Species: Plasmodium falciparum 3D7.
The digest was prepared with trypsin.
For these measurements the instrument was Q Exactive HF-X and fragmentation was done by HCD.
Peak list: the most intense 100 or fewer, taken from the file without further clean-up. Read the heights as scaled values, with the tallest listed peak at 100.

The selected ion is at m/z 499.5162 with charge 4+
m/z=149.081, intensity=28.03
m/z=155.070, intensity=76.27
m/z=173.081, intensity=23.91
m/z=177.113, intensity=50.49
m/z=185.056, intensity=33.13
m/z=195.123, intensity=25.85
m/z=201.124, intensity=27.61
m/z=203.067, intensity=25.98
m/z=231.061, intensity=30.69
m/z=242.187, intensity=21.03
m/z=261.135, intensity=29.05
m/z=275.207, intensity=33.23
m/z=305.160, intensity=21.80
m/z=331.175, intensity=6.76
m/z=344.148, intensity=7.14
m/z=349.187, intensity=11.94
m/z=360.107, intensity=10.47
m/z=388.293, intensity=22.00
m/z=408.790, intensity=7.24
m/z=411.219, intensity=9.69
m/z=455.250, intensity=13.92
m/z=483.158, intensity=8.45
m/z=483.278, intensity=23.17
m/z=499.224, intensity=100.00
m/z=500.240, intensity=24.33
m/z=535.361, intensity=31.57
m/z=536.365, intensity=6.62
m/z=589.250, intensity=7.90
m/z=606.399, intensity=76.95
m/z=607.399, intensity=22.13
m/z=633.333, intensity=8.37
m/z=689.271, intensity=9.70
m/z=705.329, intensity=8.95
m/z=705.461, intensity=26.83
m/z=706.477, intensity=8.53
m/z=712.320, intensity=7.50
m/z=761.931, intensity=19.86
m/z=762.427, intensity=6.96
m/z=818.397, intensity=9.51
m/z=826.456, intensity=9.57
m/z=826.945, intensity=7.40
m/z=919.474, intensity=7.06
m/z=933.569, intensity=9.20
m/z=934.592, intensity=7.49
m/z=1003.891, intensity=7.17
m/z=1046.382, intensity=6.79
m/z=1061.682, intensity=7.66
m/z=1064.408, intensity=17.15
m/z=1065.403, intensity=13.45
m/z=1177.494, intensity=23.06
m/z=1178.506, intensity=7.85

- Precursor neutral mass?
  It comes to 1994.036 Da, via (m/z − 1.00728) × 4.

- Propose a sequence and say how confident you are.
  1) IDDEGQFEKDLVAFLKK 0.99

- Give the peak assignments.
  - 275.207: y2
- 388.293: y3
- 535.361: y4
- 606.399: y5
- 705.461: y6
- 933.569: y8
- 1061.682: y9
- 761.931: y13²⁺
- 826.456: y14²⁺
- 344.148: b3
- 1177.494: b10
- 589.250: b10²⁺
- 201.124: a2
- 536.365: y4 M+1
- 607.399: y5 M+1
- 762.427: y13²⁺ M+1
- 1178.506: b10 M+1

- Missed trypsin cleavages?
  The peptide has 2, after K9 and K16.